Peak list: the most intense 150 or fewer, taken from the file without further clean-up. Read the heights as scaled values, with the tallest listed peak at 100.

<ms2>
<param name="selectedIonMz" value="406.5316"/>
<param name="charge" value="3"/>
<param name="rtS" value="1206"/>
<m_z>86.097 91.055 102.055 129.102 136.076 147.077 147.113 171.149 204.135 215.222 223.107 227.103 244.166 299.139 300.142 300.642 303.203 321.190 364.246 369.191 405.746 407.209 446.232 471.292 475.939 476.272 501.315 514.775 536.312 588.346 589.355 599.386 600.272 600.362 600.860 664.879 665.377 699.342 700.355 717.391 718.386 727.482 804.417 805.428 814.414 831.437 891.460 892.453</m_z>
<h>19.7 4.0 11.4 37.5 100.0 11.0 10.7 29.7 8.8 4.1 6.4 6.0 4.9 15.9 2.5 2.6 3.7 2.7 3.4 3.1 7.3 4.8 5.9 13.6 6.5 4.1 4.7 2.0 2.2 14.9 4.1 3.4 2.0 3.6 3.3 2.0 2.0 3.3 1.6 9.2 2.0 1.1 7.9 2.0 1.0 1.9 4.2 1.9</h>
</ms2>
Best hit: YYSSESTRPK
Probability correct: 0.99
Chemical formula: C53H80N14O19
Share of listed intensity explained: 57%
From protein: Structural maintenance of chromosomes protein 6 (Smc6, Q924W5)
Residues: 655-664
Organism: Mus musculus
Measured neutral mass: 1216.573 Da
Interpreted peaks:
136.076 imm. Y
129.102 y1-H2O
299.139 a2
588.346 y5
102.055 imm. E
147.113 y1
717.391 y6
804.417 y7
446.232 y8(2+)
244.166 y2
501.315 y4
891.460 y8
589.355 y5 iso1
300.142 a2 iso1
805.428 y7 iso1

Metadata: The sample was taken from Mus musculus. Experimental condition: material: nuclear extract; extract: GFP-trap immunoprecipitate. The proteins underwent trypsin digestion. Acquired on Q Exactive HF-X with HCD.